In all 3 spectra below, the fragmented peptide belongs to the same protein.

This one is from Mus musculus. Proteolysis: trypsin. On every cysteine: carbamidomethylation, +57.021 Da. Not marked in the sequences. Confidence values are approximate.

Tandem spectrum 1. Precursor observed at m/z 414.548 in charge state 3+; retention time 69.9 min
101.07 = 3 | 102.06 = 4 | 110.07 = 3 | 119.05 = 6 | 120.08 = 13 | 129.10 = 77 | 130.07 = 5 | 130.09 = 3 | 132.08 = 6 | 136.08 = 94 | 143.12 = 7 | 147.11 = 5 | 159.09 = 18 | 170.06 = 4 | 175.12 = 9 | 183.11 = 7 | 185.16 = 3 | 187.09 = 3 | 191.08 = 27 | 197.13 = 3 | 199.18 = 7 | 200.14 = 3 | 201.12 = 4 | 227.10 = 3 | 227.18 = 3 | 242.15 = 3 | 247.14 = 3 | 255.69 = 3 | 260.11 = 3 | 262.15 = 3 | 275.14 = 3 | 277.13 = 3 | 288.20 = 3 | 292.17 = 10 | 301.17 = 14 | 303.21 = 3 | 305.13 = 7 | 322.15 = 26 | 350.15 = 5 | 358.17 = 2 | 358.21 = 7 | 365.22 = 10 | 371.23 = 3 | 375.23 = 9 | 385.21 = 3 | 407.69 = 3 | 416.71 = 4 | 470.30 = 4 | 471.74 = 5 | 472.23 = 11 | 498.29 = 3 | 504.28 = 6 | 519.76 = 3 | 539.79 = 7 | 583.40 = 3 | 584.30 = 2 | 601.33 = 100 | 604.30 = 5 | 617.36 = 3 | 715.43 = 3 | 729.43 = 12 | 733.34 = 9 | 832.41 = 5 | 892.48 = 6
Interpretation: YWYKPEISR
Certainty: 99%
Runners-up: -
Ion assignments:
101.07 = 3 <none> | 102.06 = 4 <immonium E> | 110.07 = 3 <none> | 119.05 = 6 <none> | 120.08 = 13 <none> | 129.10 = 77 <none> | 130.07 = 5 <none> | 130.09 = 3 <none> | 132.08 = 6 <none> | 136.08 = 94 <immonium Y> | 143.12 = 7 <none> | 147.11 = 5 <none> | 159.09 = 18 <immonium W> | 170.06 = 4 <none> | 175.12 = 9 <y1> | 183.11 = 7 <int IS-H2O> | 185.16 = 3 <none> | 187.09 = 3 <none> | 191.08 = 27 <none> | 197.13 = 3 <none> | 199.18 = 7 <none> | 200.14 = 3 <none> | 201.12 = 4 <int IS> | 227.10 = 3 <int PE> | 227.18 = 3 <none> | 242.15 = 3 <none> | 247.14 = 3 <none> | 255.69 = 3 <none> | 260.11 = 3 <none> | 262.15 = 3 <y2> | 275.14 = 3 <none> | 277.13 = 3 <none> | 288.20 = 3 <none> | 292.17 = 10 <y5-H2O^2+> | 301.17 = 14 <y5^2+> | 303.21 = 3 <none> | 305.13 = 7 <none> | 322.15 = 26 <a2> | 350.15 = 5 <b2> | 358.17 = 2 <none> | 358.21 = 7 <y3-NH3> | 365.22 = 10 <y6^2+> | 371.23 = 3 <none> | 375.23 = 9 <y3> | 385.21 = 3 <none> | 407.69 = 3 <none> | 416.71 = 4 <none> | 470.30 = 4 <none> | 471.74 = 5 <none> | 472.23 = 11 <none> | 498.29 = 3 <none> | 504.28 = 6 <y4> | 519.76 = 3 <none> | 539.79 = 7 <y8^2+> | 583.40 = 3 <none> | 584.30 = 2 <y5-NH3> | 601.33 = 100 <y5> | 604.30 = 5 <none> | 617.36 = 3 <none> | 715.43 = 3 <none> | 729.43 = 12 <y6> | 733.34 = 9 <none> | 832.41 = 5 <none> | 892.48 = 6 <y7>

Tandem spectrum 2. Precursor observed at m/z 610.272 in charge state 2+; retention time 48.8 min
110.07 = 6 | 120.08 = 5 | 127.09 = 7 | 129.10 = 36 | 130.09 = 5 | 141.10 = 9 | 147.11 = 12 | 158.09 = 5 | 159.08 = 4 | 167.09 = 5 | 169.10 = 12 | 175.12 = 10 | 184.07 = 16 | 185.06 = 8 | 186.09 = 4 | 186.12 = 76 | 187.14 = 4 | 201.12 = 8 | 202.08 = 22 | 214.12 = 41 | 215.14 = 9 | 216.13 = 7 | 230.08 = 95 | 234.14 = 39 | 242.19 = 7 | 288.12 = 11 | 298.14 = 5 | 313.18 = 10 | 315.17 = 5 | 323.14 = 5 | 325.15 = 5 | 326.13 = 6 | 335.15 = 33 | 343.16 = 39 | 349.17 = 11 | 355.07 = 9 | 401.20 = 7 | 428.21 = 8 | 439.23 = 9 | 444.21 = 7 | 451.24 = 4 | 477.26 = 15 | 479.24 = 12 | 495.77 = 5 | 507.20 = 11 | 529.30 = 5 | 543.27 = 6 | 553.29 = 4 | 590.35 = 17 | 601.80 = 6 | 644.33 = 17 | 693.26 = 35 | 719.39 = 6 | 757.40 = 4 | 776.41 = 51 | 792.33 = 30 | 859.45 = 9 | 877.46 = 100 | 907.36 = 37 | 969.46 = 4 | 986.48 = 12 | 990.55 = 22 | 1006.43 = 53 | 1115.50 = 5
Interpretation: NVVDVGEGDCR
Certainty: 99%
Runners-up: -
Ion assignments:
110.07 = 6 <none> | 120.08 = 5 <none> | 127.09 = 7 <none> | 129.10 = 36 <none> | 130.09 = 5 <none> | 141.10 = 9 <none> | 147.11 = 12 <none> | 158.09 = 5 <y1-NH3> | 159.08 = 4 <none> | 167.09 = 5 <none> | 169.10 = 12 <none> | 175.12 = 10 <y1> | 184.07 = 16 <none> | 185.06 = 8 <none> | 186.09 = 4 <none> | 186.12 = 76 <a2> | 187.14 = 4 <none> | 201.12 = 8 <none> | 202.08 = 22 <none> | 214.12 = 41 <b2> | 215.14 = 9 <none> | 216.13 = 7 <none> | 230.08 = 95 <none> | 234.14 = 39 <none> | 242.19 = 7 <none> | 288.12 = 11 <none> | 298.14 = 5 <none> | 313.18 = 10 <b3> | 315.17 = 5 <none> | 323.14 = 5 <none> | 325.15 = 5 <none> | 326.13 = 6 <none> | 335.15 = 33 <y2> | 343.16 = 39 <none> | 349.17 = 11 <none> | 355.07 = 9 <none> | 401.20 = 7 <none> | 428.21 = 8 <b4> | 439.23 = 9 <none> | 444.21 = 7 <none> | 451.24 = 4 <none> | 477.26 = 15 <none> | 479.24 = 12 <none> | 495.77 = 5 <none> | 507.20 = 11 <y4> | 529.30 = 5 <none> | 543.27 = 6 <none> | 553.29 = 4 <none> | 590.35 = 17 <none> | 601.80 = 6 <none> | 644.33 = 17 <none> | 693.26 = 35 <y6> | 719.39 = 6 <none> | 757.40 = 4 <none> | 776.41 = 51 <none> | 792.33 = 30 <y7> | 859.45 = 9 <none> | 877.46 = 100 <none> | 907.36 = 37 <y8> | 969.46 = 4 <none> | 986.48 = 12 <none> | 990.55 = 22 <none> | 1006.43 = 53 <y9> | 1115.50 = 5 <none>
Probably co-isolated: NDITGELKDSK (2+), giving 147.11 -> y1, 230.08 -> b2, 234.14 -> y2, 343.16 -> b3, 349.17 -> y3, 444.21 -> b4, 477.26 -> y4, 590.35 -> y5, 719.39 -> y6, 776.41 -> y7, 877.46 -> y8, 986.48 -> b9, 990.55 -> y9

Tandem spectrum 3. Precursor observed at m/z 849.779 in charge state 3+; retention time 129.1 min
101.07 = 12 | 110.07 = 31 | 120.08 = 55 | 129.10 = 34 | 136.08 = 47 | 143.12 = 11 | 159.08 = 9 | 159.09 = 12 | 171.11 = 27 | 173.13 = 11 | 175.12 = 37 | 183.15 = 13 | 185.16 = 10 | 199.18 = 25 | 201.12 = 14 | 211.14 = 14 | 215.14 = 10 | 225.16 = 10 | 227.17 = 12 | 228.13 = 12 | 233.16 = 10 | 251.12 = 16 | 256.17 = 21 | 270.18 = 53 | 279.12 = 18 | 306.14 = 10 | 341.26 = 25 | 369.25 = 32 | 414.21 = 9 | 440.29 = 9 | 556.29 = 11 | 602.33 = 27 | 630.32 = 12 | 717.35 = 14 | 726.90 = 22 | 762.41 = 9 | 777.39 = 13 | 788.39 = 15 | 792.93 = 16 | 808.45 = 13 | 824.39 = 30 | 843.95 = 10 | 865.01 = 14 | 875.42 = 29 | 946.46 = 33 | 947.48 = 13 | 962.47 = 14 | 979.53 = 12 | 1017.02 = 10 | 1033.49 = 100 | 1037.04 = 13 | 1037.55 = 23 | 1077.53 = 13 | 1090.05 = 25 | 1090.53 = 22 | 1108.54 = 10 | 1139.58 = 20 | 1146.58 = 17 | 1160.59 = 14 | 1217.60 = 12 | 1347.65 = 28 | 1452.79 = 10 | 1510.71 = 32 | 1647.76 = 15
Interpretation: IGVVIAAYLHYSNISASADQALDR
Certainty: 99%
Runners-up: -
Ion assignments:
101.07 = 12 <immonium Q> | 110.07 = 31 <immonium H> | 120.08 = 55 <none> | 129.10 = 34 <none> | 136.08 = 47 <immonium Y> | 143.12 = 11 <a2> | 159.08 = 9 <int SA> | 159.09 = 12 <none> | 171.11 = 27 <b2> | 173.13 = 11 <int IS-CO> | 175.12 = 37 <y1> | 183.15 = 13 <none> | 185.16 = 10 <none> | 199.18 = 25 <none> | 201.12 = 14 <int IS> | 211.14 = 14 <none> | 215.14 = 10 <none> | 225.16 = 10 <none> | 227.17 = 12 <none> | 228.13 = 12 <int NI> | 233.16 = 10 <none> | 251.12 = 16 <none> | 256.17 = 21 <int GVV> | 270.18 = 53 <b3> | 279.12 = 18 <none> | 306.14 = 10 <int AAY> | 341.26 = 25 <a4> | 369.25 = 32 <b4> | 414.21 = 9 <none> | 440.29 = 9 <none> | 556.29 = 11 <none> | 602.33 = 27 <y5> | 630.32 = 12 <none> | 717.35 = 14 <y6> | 726.90 = 22 <none> | 762.41 = 9 <none> | 777.39 = 13 <none> | 788.39 = 15 <y7> | 792.93 = 16 <b15-NH3^2+> | 808.45 = 13 <none> | 824.39 = 30 <y15^2+> | 843.95 = 10 <none> | 865.01 = 14 <none> | 875.42 = 29 <y8> | 946.46 = 33 <y9> | 947.48 = 13 <none> | 962.47 = 14 <y17^2+> | 979.53 = 12 <none> | 1017.02 = 10 <none> | 1033.49 = 100 <y10> | 1037.04 = 13 <none> | 1037.55 = 23 <none> | 1077.53 = 13 <none> | 1090.05 = 25 <y20^2+> | 1090.53 = 22 <none> | 1108.54 = 10 <none> | 1139.58 = 20 <y21^2+> | 1146.58 = 17 <y11> | 1160.59 = 14 <none> | 1217.60 = 12 <none> | 1347.65 = 28 <y13> | 1452.79 = 10 <none> | 1510.71 = 32 <y14> | 1647.76 = 15 <y15>

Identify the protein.
Tensin-1 (Tns1, E9Q0S6).